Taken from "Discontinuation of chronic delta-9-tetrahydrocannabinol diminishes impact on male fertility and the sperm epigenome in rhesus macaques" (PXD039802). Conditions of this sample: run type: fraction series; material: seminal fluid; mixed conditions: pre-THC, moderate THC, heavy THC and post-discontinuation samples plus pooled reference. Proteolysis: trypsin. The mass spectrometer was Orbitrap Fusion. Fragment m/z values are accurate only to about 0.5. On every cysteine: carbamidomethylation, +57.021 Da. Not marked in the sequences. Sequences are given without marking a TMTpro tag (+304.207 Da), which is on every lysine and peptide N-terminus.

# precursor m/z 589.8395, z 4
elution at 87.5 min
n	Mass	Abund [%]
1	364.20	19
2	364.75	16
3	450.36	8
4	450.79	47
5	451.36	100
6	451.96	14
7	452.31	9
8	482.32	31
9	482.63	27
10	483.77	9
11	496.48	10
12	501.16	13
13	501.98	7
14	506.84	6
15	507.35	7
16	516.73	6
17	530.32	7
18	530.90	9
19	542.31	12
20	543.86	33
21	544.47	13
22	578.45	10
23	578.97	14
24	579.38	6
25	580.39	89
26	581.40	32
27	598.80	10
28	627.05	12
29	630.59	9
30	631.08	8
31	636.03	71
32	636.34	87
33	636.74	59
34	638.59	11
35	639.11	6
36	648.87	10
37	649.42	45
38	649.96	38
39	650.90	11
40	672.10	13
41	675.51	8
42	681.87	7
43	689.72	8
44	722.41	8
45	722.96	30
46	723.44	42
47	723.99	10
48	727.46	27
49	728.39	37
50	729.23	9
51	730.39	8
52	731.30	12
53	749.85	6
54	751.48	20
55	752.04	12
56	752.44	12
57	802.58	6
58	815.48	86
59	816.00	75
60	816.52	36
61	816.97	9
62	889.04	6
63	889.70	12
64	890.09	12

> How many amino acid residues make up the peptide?
A total of 11 residues.

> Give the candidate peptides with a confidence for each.
YKPWNFGQFEK
Conf.: firm

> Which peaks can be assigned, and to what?
451.36 y1 | 580.39 y2 | 815.48 b8^2 | 450.79 b2^2 | 649.42 b5^2 | 581.40 y2+i | 722.96 b6^2 | 727.46 y3 | 751.48 b7^2 | 530.32 y6^2 | 889.04 b9^2

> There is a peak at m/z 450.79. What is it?
m/z 450.79 = b2^2; the first 2 residues (YK), charge 2+.

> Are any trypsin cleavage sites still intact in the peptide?
Zero.

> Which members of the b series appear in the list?
b2, b5, b6, b7, b8 and b9.